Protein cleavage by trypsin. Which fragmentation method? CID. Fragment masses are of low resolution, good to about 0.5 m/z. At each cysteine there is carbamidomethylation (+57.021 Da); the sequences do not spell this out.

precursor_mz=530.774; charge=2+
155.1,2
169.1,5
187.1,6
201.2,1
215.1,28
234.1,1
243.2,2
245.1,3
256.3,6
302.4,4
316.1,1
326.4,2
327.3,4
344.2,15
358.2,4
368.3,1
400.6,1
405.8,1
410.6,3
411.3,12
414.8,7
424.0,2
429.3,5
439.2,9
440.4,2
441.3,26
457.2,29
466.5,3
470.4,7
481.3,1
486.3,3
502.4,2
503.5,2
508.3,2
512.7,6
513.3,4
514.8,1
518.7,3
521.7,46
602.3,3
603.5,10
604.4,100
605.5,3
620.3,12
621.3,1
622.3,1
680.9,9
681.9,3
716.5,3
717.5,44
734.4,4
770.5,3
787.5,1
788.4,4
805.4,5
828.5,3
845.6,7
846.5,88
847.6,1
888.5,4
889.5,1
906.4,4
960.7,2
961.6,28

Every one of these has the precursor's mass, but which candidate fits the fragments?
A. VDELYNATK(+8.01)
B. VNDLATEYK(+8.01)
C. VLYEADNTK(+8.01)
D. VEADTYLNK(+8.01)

Answer: A
Matched b and y ions by option: 18 for A, 7 for B, 7 for C and 5 for D.

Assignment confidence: 0.99
Marked peaks: y2 at 256.3, y3 at 327.3, y4 at 441.3, y5 at 604.4, y6 at 717.5, y7 at 846.5, y7++ at 424.0, y8 at 961.6, b2 at 215.1, b3 at 344.2, b4 at 457.2, b5 at 620.3, b6 at 734.4, b7 at 805.4, b8 at 906.4, y7-H2O at 828.5, b4-H2O at 439.2, b5-H2O at 602.3, b7-NH3 at 788.4, b8-H2O at 888.5, a2 at 187.1, a4 at 429.3, precursor-H2O++ at 521.7, b4-H2O M+1 at 440.4, y5 M+1 at 605.5, b5 M+1 at 621.3, y7 M+1 at 847.6